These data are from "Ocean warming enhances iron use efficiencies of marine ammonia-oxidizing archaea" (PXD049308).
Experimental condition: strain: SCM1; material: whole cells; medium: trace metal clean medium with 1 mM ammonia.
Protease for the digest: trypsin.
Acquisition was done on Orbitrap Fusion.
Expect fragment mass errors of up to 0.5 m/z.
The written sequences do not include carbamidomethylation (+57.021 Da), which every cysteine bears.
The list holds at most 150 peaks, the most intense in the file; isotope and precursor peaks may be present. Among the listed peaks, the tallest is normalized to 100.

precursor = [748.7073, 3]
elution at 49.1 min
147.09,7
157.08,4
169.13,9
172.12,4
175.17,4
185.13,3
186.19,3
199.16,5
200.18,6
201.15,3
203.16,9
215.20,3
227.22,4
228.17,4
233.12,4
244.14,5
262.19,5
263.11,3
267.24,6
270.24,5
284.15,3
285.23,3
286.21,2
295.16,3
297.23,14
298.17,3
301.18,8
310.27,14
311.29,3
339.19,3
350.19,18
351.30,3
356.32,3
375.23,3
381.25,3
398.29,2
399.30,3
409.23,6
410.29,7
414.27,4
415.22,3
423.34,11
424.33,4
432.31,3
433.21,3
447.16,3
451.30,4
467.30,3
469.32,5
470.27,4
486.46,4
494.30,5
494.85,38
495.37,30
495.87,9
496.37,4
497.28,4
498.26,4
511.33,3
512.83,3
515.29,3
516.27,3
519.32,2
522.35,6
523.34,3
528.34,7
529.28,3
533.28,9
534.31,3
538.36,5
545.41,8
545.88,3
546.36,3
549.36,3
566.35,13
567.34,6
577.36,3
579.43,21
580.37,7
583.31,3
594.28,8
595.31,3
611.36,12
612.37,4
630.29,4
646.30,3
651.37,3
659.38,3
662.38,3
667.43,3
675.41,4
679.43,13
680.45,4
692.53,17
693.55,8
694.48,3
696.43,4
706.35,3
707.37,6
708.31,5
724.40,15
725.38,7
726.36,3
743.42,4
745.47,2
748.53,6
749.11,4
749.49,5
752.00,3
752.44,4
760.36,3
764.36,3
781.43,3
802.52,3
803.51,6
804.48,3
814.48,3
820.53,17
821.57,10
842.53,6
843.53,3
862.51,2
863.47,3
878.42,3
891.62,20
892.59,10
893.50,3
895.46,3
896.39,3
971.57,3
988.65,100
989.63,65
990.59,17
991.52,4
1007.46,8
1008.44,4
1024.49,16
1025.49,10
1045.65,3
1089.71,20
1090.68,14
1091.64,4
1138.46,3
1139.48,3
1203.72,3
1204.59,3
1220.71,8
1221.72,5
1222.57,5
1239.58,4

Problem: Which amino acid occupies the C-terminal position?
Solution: K, lysine.

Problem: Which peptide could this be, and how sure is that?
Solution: SDFFNIGNEMTPAQLGVLYK - 0.99

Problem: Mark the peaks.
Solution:
988.65 y9
989.63 y9 13C
494.85 y9^2+
579.43 y5
891.62 y8
1089.71 y10
350.19 b3
820.53 y7
692.53 y6
1024.49 b9
724.40 b6
310.27 y2
1090.68 y10 13C
611.36 b5
423.34 y3
821.57 y7 13C
892.59 y8 13C
1025.49 b9 13C
203.16 b2
594.28 b5-NH3
1220.71 y11
693.55 y6 13C
580.37 y5 13C
147.09 y1
725.38 b6 13C
522.35 y4
1221.72 y11 13C
497.28 b4
175.17 a2
612.37 b5 13C
424.33 y3 13C
351.30 b3 13C
595.31 b5-NH3 13C
895.46 b8
781.43 b7
523.34 y4 13C

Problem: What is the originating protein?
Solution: Radical SAM domain protein (Nmar_1388, A9A3M2), residues 490 to 509.

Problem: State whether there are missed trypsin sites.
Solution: None were missed.

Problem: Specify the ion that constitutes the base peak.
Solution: The annotation at m/z 988.65 is y9, which stands for the last 9 residues (PAQLGVLYK), charge 1+.